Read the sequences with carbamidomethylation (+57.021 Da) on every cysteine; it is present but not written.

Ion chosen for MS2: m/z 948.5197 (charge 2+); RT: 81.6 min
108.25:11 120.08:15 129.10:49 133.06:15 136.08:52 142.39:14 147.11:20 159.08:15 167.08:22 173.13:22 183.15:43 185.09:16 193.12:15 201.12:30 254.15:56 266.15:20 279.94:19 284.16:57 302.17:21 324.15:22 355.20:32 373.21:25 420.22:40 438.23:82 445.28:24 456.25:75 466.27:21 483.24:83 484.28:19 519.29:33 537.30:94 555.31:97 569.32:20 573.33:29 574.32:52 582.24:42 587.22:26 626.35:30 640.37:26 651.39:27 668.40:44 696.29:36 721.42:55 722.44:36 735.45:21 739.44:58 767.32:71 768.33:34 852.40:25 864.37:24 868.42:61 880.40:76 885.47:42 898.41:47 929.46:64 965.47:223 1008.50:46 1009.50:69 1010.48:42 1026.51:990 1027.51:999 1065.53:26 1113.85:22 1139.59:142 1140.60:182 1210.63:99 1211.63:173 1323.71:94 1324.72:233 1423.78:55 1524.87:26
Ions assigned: y1 +K 147.11, y4 +NAL 445.28, y5 +E 574.32, y8 +PEE 929.46, y9 +P 1026.51, y10 +L 1139.59, y11 +A 1210.63, y12 +I 1323.71, b4 373.21, b6 +TV 573.33, y1-H2O 129.10, y9-H2O 1008.50, b3-H2O 254.15, b4-H2O 355.20, b5-H2O 456.25, b6-H2O 555.31, b7-H2O 668.40, b8-H2O 739.44, internal-TVT-H2O 284.16, internal-TVT 302.17, internal-PPE 324.15, internal-PPEEE 582.24, internal-PPEEEN 696.29, y9 iso1 1027.51, y10 iso1 1140.60
Candidates:
- ATVTTVIALPPEEENALK (prob. 99%)
Modified residues: none
Matched intensity: 61%
Bonds covered: 9 of 17
Protein: ATP synthase subunit O, mitochondrial (KIW84_055786, A0A9D5AKD5)
Location: 168-185
Precursor neutral mass: 1895.025 Da

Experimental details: The sample was prepared from Lathyrus oleraceus. Recorded for this sample: material: chloroplast membrane fraction; extract: sucrose gradient membrane fraction, in-gel tryptic digest. Cleaved with trypsin. The spectra were recorded on Orbitrap Eclipse.